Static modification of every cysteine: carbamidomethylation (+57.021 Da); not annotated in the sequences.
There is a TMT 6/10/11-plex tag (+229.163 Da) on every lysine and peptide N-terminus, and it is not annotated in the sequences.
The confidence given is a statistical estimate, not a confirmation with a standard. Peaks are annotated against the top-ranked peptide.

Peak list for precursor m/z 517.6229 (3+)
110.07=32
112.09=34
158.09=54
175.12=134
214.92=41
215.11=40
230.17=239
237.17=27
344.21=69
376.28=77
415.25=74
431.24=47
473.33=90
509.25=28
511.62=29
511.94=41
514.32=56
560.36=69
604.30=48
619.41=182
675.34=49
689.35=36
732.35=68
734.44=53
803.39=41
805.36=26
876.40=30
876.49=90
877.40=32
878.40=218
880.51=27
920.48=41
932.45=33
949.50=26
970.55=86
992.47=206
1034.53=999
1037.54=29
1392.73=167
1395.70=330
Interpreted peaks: 175.12 y1; 619.41 y3; 734.44 y4; 1037.54 y7; 344.21 b1; 415.25 b2; 514.32 b3; 932.45 b7; 158.09 y1-NH3; 511.62 prec-H2O+++; 511.94 prec-NH3+++; 112.09 imm. R-NH3; 230.17 intact tag
Best candidate: NAVSSEDSKR
Conf.: secure, 99%
Modified residues: only the fixed ones
Calculated monoisotopic mass: 1549.8466 Da
Explained intensity: 26%
Protein's organism: Homo sapiens
Stretches of unproven order: S4-E6, S8-K9

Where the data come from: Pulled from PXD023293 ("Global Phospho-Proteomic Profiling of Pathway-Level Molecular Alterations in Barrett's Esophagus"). Biological source: Homo sapiens. Recorded for this sample: material: esophageal biopsy; multiplexed: Barrett's esophagus, paired adjacent normal and non-Barrett's control biopsies. The peptides come from proteins digested with trypsin. Instrument used: Q Exactive HF-X. Processing: isotope clusters collapsed and converted to charge 1; other peaks left as measured.